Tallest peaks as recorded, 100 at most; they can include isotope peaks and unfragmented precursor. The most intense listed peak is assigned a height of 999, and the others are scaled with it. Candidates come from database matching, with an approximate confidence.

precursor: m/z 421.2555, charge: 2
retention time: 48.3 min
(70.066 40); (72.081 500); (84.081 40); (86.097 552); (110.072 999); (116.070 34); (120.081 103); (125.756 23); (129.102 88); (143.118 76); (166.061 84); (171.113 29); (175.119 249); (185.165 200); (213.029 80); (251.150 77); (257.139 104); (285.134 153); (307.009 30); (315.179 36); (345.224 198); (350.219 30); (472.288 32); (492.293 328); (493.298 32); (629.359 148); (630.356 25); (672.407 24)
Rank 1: VLHFGIR 95%
PTMs: none | Chemical formula: C40H64N12O8 | Matched intensity: 85% | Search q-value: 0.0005 | Precursor neutral mass: 840.496 Da
Peak annotations: 110.072 [Imm-H]; 86.097 [Imm-L/I]; 72.081 [Imm-V]; 492.293 [y4]; 175.119 [y1]; 185.165 [a2]; 345.224 [y3]; 285.134 [internal HF]; 257.139 [internal HF-CO]; 120.081 [Imm-F]; 251.150 [internal LH]; 143.118 [internal GI-CO]; 315.179 [y5++]; 493.298 [y4 M+1]; 350.219 [b3]; 171.113 [internal GI]

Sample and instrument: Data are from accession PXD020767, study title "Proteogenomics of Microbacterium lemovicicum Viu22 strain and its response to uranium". Source organism: Microbacterium sp. LEw-1055. Conditions of this sample: strain: Viu22. The enzyme used for digestion was trypsin. Acquisition instrument: Q Exactive HF.